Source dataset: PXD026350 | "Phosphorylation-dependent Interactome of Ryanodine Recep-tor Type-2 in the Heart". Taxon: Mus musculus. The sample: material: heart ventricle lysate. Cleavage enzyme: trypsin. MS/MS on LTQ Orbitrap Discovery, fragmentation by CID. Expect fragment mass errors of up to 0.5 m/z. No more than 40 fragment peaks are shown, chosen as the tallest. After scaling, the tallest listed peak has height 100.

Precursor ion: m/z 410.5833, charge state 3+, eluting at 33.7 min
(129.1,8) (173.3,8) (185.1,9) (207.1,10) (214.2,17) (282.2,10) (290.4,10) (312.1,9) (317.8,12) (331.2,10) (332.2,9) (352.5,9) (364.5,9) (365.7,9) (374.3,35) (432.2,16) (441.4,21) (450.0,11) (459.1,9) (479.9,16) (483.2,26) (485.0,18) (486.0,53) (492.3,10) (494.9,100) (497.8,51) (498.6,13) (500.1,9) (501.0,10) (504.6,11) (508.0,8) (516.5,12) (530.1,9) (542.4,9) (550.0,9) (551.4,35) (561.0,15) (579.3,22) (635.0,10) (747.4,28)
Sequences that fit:
- [Carbamidomethyl]-ALKIPAM[Oxidation]TIAK (75%)
Ions assigned: 129.1 [b1] | 290.4 [y5^2] | 331.2 [y3] | 374.3 [y7^2] | 432.2 [y4] | 441.4 [b8-18^2] | 483.2 [b4] | 486.0 [y9-18^2] | 494.9 [y9^2] | 497.8 [b9-18^2] | 542.4 [b10^2 or y10-18^2] | 551.4 [y10^2] | 579.3 [y5] | 747.4 [y7]